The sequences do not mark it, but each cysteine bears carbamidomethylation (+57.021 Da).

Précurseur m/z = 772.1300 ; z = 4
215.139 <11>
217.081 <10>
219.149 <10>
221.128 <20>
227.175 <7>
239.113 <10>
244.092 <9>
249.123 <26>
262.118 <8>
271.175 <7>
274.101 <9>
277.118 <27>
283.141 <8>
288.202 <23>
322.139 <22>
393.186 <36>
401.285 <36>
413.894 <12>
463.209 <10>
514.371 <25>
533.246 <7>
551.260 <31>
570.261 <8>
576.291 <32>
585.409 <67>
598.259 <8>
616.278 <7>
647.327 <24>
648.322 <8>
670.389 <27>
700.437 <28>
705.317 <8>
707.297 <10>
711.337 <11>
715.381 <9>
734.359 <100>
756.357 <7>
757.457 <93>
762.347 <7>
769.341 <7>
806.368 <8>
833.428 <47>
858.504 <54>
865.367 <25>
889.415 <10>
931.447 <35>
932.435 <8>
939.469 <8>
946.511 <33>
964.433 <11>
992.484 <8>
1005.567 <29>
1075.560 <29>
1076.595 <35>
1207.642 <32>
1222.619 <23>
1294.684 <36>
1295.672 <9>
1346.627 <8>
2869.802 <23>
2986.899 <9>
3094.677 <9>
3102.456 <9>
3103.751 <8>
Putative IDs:
  ASPGHTPGCVTFVLNDHSMAFTGDALLIR as its M+1 isotope, probability 70%
  ASPGHTPGCVTFVLN[+0.9840]DHSMAFTGDALLIR, probability 15%
Deamidation and a 13C precursor both add about 1 Da.
Measured neutral mass: 3084.491 Da (M+1 peak)
Identified fragments (top candidate):
221.128 int(TF-CO)
227.175 int(LL)
239.113 int(HT)
244.092 int(GDA)
249.123 int(TF)
271.175 y2-NH3
288.202 y2
393.186 int(PGHT)
401.285 y3
514.371 y4
533.246 b11^2
551.260 b6
585.409 y5
648.322 b7
700.437 y6
757.457 y7
858.504 y8
865.367 b9
964.433 b10
1005.567 y9
1076.595 y10
1207.642 y11
1294.684 y12

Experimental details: Sample source (organism): Homo sapiens. Sample details: material: eutopic endometrial stromal cells; method: SILAC spike-in standard, Q Exactive LC-MS/MS. Protease: trypsin. Fragmentation was done with HCD.